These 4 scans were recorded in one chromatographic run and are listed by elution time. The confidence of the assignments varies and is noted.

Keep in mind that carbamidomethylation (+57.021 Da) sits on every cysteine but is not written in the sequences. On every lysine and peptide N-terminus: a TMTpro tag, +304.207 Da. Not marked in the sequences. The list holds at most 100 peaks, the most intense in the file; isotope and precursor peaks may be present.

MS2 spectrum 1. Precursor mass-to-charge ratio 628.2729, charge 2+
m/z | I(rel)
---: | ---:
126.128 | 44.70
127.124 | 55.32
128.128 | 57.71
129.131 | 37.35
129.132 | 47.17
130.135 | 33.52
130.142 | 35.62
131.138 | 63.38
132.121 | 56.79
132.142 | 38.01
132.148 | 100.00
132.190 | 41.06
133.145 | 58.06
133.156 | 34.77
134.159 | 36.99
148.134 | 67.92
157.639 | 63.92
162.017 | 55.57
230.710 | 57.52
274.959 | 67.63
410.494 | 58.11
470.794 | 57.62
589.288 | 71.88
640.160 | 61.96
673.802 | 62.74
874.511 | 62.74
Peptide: no confident match
Measured neutral mass: 1254.531 Da

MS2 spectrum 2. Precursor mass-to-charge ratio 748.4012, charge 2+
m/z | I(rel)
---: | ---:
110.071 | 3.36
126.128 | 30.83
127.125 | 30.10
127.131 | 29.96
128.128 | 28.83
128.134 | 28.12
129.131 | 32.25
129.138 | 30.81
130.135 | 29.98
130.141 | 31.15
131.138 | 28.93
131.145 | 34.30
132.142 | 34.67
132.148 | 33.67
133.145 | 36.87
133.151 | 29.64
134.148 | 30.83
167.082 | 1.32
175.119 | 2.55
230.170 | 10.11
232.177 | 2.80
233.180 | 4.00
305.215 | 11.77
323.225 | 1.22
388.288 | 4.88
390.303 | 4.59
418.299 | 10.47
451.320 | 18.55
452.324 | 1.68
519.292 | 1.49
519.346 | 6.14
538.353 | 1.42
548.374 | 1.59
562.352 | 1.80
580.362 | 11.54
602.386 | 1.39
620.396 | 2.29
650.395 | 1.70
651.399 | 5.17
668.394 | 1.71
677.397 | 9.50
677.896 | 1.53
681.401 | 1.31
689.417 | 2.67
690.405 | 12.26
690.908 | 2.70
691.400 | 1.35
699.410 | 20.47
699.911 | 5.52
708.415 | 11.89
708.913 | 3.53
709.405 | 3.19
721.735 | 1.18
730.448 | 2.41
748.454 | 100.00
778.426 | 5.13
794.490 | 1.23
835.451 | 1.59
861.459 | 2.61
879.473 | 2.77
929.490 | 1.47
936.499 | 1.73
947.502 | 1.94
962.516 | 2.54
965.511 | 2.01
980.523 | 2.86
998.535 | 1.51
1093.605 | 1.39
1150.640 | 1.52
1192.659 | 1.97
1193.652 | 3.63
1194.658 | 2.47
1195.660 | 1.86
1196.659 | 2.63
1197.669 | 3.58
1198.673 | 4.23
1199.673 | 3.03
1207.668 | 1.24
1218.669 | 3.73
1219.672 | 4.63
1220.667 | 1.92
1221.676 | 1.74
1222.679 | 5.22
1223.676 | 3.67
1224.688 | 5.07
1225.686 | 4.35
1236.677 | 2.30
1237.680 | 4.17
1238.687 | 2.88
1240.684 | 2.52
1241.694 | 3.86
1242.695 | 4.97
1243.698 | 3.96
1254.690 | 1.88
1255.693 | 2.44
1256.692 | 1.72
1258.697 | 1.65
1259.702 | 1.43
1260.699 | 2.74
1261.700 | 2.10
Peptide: LTTS[+79.9663]EEK
Match confidence: probable
Other candidates: LTT[+79.9663]SEEK - unlikely
Modifications: phosphorylation on S4
Protein's organism: Homo sapiens
Measured neutral mass: 1494.788 Da
Fragment matches (top candidate): 451.320 y1 +K, 580.362 y2 +E, 709.405 y3 +E, 418.299 b1 +L, 519.346 b2 +T, 620.396 b3 +T, 562.352 y2-H2O, 691.400 y3-H2O, 778.426 y4-H3PO4, 879.473 y5-H3PO4, 980.523 y6-H3PO4, 602.386 b3-H2O, 689.417 b4-H3PO4, 947.502 b6-H3PO4, 390.303 a1, 699.410 parent-H3PO4^2+, 305.215 tag ion, 126.128 reporter ion, 127.125 reporter ion, 127.131 reporter ion, 128.128 reporter ion, 128.134 reporter ion, 129.131 reporter ion, 129.138 reporter ion, 130.135 reporter ion, 130.141 reporter ion, 131.138 reporter ion, 131.145 reporter ion, 132.142 reporter ion, 132.148 reporter ion, 133.145 reporter ion, 133.151 reporter ion, 134.148 reporter ion, 452.324 y1 M+1, 699.911 parent-H3PO4^2+ M+1

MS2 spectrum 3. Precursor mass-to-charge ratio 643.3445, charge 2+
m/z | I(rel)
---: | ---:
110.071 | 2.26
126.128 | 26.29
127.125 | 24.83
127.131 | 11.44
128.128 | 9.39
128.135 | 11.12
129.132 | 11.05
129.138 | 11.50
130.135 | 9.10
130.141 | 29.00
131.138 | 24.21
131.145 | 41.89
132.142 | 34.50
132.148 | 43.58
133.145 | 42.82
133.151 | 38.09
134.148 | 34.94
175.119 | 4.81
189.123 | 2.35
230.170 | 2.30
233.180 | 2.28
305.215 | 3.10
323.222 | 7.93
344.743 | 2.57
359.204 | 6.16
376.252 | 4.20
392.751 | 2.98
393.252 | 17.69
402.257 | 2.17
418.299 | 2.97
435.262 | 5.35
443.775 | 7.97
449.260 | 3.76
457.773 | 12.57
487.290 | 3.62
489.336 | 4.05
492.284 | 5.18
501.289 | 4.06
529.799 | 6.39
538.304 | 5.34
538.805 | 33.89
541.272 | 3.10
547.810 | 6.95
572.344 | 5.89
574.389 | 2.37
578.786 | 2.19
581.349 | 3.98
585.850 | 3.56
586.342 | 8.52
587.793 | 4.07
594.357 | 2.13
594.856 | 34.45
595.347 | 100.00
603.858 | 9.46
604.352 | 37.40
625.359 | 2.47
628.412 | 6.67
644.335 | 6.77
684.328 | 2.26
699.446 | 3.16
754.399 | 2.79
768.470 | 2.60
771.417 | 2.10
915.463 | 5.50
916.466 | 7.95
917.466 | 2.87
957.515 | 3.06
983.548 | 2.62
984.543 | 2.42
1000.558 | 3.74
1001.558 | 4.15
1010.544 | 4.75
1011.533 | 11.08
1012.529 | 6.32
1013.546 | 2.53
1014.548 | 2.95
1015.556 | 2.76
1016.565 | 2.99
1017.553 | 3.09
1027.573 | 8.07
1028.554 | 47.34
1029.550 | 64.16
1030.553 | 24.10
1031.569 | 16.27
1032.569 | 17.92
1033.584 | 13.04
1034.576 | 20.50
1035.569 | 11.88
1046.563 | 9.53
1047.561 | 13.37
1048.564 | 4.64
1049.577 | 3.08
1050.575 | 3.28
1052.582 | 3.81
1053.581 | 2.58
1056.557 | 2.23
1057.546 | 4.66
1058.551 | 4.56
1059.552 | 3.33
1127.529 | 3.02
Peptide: not identified
Measured neutral mass: 1284.674 Da

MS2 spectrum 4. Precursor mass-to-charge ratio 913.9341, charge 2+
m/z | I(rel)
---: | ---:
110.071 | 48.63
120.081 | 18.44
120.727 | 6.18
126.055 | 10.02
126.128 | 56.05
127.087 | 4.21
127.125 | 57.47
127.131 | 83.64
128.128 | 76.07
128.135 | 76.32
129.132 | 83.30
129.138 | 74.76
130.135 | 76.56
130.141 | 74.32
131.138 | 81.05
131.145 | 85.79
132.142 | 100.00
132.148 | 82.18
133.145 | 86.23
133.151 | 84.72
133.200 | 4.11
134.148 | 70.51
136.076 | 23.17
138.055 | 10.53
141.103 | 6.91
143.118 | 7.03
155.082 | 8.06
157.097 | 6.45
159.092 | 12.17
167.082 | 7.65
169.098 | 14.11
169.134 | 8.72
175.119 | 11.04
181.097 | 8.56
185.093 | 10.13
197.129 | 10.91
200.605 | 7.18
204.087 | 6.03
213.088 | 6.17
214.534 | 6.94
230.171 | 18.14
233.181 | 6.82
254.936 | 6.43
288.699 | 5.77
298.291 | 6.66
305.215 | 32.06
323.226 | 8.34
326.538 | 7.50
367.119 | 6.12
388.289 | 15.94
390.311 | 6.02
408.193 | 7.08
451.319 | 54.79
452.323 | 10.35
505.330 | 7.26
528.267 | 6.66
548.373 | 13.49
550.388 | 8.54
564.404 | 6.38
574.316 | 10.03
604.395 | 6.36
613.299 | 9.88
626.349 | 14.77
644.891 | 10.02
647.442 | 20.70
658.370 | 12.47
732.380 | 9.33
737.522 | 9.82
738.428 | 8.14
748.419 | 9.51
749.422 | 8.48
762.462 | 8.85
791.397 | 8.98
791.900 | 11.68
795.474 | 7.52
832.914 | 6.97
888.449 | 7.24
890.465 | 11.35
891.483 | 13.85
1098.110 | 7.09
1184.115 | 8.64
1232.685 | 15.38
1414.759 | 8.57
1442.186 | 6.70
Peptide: unknown
Measured neutral mass: 1825.854 Da

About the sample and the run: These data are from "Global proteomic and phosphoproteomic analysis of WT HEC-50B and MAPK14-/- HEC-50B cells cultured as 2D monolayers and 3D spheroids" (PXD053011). The material is from Homo sapiens. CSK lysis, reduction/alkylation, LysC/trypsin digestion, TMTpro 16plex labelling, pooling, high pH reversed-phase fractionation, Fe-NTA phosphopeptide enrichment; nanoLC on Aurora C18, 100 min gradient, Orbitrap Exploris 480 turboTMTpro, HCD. Sample details: strain: HEC-50B; material: cells; time: 12 days culture; extract: phosphopeptides (Fe-NTA enrichment); mixed conditions: wild type and MAPK14 knockout, 2D monolayer and 3D spheroid; fraction: 3. The sample was digested using trypsin. Recorded with HCD fragmentation (instrument: Orbitrap Exploris 480).